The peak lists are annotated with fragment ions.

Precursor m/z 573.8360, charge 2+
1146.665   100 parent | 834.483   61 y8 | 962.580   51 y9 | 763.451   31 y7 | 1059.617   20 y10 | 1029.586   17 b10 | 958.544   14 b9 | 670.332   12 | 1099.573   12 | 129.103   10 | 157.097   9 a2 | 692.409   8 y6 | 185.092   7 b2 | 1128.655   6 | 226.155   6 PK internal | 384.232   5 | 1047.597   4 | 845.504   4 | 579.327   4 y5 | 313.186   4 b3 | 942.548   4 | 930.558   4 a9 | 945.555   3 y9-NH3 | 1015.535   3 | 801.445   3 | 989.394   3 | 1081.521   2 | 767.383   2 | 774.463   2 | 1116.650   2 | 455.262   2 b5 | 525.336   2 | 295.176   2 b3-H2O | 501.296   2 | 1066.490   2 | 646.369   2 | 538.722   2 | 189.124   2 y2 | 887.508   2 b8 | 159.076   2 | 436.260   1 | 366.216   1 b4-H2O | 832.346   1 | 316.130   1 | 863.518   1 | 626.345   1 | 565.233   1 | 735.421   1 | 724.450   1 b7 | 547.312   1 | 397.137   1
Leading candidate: SPKAALRYAAV
Confidence: very high
Modified residues: none | Molecular formula: C52H87N15O14 | Calculated mass: 1145.6557 Da | Precursor mass error: +1.5 ppm | Intensity explained: 78% | Organism: Homo sapiens | Precursor neutral mass: 1145.657 Da

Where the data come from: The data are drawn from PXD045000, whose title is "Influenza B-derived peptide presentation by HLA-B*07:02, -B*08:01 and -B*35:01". The sample originates from Homo sapiens. Experimental condition: strain: C1R.B*07:02; material: B-lymphoblastoid cells; genotype: transfected with HLA-B*07:02; treatment: uninfected; extract: HLA class I peptides immunopurified with W6/32 antibody; fraction: pool 4. A protease was not used on the sample before the peptides were measured. Data were collected on Q Exactive.